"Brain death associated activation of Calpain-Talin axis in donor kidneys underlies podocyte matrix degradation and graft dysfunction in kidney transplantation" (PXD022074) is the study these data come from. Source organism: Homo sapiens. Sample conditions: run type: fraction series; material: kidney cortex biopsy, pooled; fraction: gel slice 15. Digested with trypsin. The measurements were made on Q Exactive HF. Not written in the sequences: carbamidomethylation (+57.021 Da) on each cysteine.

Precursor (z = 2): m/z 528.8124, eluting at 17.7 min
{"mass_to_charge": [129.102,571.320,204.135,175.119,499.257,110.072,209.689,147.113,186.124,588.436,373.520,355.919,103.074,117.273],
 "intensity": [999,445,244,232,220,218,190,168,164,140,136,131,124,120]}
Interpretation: KGTKAPQAAGK
ID confidence: fairly confident, 90%
Modifications: none; Mass error: +1.4 ppm; Matched intensity: 57%; Bonds covered: 4 of 10; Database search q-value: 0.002; Source protein: Obg-like ATPase 1 (OLA1, Q9NTK5); Location: 323-333; Species: Homo sapiens; Precursor neutral mass: 1055.610 Da; Order taken from the database: K1-G2, T3-A5, P6-A9
Labelled peaks: y1+ = 147.113 | y2+ = 204.135 | y6+ = 571.320 | b2+ = 186.124 | y1-H2O+ = 129.102